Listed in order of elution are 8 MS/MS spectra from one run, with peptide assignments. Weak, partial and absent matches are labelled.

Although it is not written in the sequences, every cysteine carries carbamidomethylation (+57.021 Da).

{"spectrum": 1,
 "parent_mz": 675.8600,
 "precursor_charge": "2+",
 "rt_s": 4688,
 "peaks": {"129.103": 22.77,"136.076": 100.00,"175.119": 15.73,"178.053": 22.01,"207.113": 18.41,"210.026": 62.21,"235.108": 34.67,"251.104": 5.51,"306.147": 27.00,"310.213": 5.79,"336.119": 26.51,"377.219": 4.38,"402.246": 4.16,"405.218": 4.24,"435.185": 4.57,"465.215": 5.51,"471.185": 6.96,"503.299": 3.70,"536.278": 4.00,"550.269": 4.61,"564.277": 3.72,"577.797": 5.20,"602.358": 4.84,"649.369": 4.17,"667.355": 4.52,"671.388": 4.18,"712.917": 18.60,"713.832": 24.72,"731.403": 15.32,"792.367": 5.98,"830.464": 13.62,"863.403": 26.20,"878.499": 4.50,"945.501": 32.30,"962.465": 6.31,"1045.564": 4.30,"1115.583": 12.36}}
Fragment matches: 175.119 is y1 +R; 402.246 is y3 +VQ; 503.299 is y4 +T; 602.358 is y5 +V; 731.403 is y6 +E; 830.464 is y7 +V; 945.501 is y8 +D; 235.108 is b2 +YA; 306.147 is b3 +A; 405.218 is b4 +V; 207.113 is a2; 377.219 is a4; 136.076 is immonium Y
Proposed peptides:
* YAAVDVEVTVQR picked at isotope +1 90%

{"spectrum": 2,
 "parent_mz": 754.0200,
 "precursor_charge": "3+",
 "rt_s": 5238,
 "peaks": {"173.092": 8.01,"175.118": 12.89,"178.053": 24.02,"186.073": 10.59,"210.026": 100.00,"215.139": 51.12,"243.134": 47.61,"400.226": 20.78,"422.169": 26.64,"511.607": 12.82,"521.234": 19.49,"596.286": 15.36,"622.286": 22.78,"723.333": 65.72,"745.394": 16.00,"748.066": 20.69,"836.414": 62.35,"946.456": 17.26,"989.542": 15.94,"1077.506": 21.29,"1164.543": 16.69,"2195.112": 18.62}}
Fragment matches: none
Proposed peptides: no confident match

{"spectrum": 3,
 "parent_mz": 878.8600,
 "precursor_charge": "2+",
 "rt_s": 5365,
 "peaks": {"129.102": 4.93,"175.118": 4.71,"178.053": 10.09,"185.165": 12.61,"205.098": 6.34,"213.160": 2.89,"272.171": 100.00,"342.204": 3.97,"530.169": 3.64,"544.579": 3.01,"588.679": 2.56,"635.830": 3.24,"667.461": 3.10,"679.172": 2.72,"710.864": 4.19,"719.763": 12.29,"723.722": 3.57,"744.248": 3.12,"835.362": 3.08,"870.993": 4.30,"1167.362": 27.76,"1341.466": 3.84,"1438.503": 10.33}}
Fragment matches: 175.118 is y1 +R; 272.171 is y2 +P; 1341.466 is y11; 1438.503 is y12 +P; 719.763 is y12(2+); 205.098 is b2 +FG; 530.169 is PSDDD internal
Proposed peptides:
* FGLPSDDDDEYDDPR picked at isotope +1 80%

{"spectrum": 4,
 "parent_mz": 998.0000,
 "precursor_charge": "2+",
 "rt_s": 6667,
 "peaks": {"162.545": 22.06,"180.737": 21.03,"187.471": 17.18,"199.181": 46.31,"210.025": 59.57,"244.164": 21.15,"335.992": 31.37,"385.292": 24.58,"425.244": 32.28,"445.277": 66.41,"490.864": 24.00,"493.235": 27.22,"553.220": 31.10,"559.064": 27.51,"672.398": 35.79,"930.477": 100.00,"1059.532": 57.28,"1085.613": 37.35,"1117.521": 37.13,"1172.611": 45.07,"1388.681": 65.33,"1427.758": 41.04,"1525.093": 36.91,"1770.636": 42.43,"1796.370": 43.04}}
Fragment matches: none
Proposed peptides: not identified

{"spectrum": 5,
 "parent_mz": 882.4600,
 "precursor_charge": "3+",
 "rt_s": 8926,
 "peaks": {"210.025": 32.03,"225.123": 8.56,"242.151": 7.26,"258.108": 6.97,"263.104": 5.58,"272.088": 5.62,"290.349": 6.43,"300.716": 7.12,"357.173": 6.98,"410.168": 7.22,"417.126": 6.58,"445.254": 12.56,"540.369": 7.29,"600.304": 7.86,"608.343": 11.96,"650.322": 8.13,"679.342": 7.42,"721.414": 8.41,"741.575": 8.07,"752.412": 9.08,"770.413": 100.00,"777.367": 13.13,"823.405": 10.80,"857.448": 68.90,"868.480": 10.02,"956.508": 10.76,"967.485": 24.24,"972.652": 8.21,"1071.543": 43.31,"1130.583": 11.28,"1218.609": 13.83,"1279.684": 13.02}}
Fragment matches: none
Proposed peptides: unidentified

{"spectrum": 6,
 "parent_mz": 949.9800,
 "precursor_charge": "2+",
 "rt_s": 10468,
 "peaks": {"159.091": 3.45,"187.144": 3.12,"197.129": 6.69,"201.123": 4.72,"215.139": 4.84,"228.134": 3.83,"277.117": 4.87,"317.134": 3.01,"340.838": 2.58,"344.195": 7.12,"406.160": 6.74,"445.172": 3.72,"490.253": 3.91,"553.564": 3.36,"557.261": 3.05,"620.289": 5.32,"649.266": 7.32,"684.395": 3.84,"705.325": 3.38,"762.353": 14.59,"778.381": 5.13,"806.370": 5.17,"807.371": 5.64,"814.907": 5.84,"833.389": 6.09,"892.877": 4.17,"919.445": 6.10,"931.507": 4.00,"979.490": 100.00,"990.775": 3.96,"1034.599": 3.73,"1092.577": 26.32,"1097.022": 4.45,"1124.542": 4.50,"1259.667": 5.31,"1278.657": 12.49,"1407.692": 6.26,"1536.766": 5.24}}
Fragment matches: none
Proposed peptides: no peptide assigned
A peptide near this m/z would explain some peaks: LTFEEWLPMYEQLAK, 2+, precursor 949.48. Ions: 215.139 is b2; 620.289 is b5; 806.370 is b6; 979.490 is y8; 1092.577 is y9; 1278.657 is y10; 1407.692 is y11

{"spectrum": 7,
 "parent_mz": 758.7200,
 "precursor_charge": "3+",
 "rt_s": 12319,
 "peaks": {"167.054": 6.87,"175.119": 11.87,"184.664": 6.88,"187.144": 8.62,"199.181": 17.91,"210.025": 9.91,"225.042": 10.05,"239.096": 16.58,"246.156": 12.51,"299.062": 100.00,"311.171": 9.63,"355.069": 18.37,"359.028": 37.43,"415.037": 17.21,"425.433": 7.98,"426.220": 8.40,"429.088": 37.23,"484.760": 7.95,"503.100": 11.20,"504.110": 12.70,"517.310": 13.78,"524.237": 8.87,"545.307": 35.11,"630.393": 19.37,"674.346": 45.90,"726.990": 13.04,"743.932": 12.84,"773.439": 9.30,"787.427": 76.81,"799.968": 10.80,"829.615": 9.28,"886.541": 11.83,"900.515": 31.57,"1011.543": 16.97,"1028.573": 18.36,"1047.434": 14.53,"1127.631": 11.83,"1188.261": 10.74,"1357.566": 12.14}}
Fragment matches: none
Proposed peptides: none found

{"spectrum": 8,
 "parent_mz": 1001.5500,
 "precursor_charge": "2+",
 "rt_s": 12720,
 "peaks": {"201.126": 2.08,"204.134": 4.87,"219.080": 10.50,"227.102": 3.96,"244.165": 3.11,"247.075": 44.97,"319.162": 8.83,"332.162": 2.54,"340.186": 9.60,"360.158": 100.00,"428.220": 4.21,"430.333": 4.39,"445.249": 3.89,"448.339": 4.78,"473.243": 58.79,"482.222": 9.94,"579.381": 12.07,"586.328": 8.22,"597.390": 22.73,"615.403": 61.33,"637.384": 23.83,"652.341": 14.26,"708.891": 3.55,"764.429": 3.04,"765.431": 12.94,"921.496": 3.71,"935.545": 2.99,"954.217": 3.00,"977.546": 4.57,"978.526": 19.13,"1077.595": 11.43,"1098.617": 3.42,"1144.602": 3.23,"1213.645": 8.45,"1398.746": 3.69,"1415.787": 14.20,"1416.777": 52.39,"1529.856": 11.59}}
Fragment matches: none
Proposed peptides: no peptide assigned

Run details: The sample under study is from Caenorhabditis elegans. Experimental condition: material: whole worms; extract: tryptic digest of worm lysate. The digestion used trypsin. Measurements were performed with Q Exactive as the instrument.